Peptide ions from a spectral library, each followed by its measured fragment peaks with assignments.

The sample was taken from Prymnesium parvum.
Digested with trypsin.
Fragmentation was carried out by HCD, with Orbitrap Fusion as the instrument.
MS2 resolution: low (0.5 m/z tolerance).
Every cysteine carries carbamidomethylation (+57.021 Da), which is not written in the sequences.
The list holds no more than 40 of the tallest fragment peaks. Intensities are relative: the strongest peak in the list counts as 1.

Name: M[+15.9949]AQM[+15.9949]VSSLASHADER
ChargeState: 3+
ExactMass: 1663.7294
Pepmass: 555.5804
msms:
  141.1: 0.18
  155.1: 0.21
  159.1: 0.26
  173.2: 0.33
  175.2: 0.53  # y1+
  183.1: 0.17
  187.1: 0.17
  191.1: 0.78  # a2+
  195.1: 0.24
  200.1: 0.34
  201.1: 0.38  # b2-H2O+
  212.1: 0.22
  219.1: 0.49  # b2+
  228.0: 0.36
  230.2: 0.30
  259.1: 0.23
  283.2: 0.20
  294.2: 0.47
  304.2: 1.00  # y2+
  314.1: 0.18  # y5++
  330.3: 0.22
  347.2: 0.18  # b3+
  364.1: 0.21
  410.2: 0.18
  412.4: 0.22
  492.2: 0.85
  538.3: 0.17
  627.3: 0.25  # y5+
  628.3: 0.25
  692.4: 0.22
  714.3: 0.27  # y6+
  715.3: 0.22
  726.5: 0.19
  784.4: 0.17
  785.5: 0.20  # y7+
  786.4: 0.21
  823.7: 0.21
  985.5: 0.21  # y9+
  1072.6: 0.18  # y10+
  1073.6: 0.26
Reliability: 99%